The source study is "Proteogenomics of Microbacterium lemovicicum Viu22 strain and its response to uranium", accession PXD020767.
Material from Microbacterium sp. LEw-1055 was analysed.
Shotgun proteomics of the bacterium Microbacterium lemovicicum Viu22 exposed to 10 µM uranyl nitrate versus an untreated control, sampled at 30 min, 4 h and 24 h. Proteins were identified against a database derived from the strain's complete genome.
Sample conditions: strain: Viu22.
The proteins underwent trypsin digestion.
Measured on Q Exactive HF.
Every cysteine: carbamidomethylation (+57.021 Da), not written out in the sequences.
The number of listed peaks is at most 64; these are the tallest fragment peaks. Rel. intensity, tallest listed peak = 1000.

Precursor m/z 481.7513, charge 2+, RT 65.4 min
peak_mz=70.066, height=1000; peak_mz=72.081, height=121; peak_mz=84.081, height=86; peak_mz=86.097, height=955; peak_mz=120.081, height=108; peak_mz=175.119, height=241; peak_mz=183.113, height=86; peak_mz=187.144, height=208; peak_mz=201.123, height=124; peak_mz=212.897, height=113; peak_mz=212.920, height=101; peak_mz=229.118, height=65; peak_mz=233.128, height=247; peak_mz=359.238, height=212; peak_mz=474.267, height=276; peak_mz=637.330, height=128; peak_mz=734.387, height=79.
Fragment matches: 175.119 [y1] | 359.238 [y3] | 474.267 [y4] | 637.330 [y5] | 734.387 [y6] | 229.118 [b2] | 201.123 [a2] | 70.066 [imm P] | 86.097 [imm L/I]
ID: LDPYDLAR
Confidence in the match: very high, 99%
Chemical formula: C43H67N11O14; Monoisotopic mass: 961.4869 Da; Precursor error: +1.2 ppm; Neutral mass: 961.488 Da; Residues the ladder does not order: L1-D2, L6-A7